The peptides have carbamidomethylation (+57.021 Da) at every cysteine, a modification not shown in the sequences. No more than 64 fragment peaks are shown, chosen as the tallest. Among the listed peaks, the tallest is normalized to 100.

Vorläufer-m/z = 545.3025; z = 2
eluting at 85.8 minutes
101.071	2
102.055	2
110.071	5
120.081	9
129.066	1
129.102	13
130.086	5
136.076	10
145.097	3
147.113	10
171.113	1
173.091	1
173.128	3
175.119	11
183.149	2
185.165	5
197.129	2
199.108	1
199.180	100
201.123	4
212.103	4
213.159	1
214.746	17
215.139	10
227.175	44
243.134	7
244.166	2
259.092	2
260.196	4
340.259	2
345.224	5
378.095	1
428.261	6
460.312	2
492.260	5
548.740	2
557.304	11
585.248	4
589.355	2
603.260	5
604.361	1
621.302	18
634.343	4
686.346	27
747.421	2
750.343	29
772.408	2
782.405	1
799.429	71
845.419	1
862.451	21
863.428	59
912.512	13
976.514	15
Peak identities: y1 = 175.119, y3 = 345.224, y4 = 492.260, y5 = 621.302, y6 = 750.343, y7 = 863.428, y8 = 976.514, b2 = 227.175, b3 = 340.259, y4-CH4SO = 428.261, y5-CH4SO = 557.304, y6-CH4SO = 686.346, y7-CH4SO = 799.429, y7-H2O = 845.419, y8-CH4SO = 912.512, a2 = 199.180, GL internal = 171.113, LE-CO internal = 215.139, LE internal = 243.134, EE internal = 259.092, imm. E = 102.055
Proposed peptide: ILLEEM(+15.99)GLR
Match confidence: 99%
Also possible: none found
Elemental formula: C47H84N12O15S
Calculated mass: 1088.5900 Da
Precursor error: +0.4 ppm
Bond coverage: 7 of 8
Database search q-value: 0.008
Precursor neutral mass: 1088.590 Da
Order not shown by the fragments: G7-L8

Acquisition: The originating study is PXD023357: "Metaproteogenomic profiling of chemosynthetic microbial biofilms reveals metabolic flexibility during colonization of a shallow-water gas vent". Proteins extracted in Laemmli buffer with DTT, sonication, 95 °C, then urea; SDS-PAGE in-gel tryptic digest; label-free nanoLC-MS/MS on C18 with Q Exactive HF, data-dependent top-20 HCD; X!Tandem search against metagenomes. The sample: organism: microbial mat metagenome (Epsilon- and Gammaproteobacteria); material: filamentous microbial biofilm; setting: shallow-water marine gas vent, about 3 m depth; extract: total protein, Laemmli buffer and urea, in-gel trypsin digest; method: label-free nanoLC-MS/MS, C18, Q Exactive HF, data-dependent acquisition. The protease here was trypsin.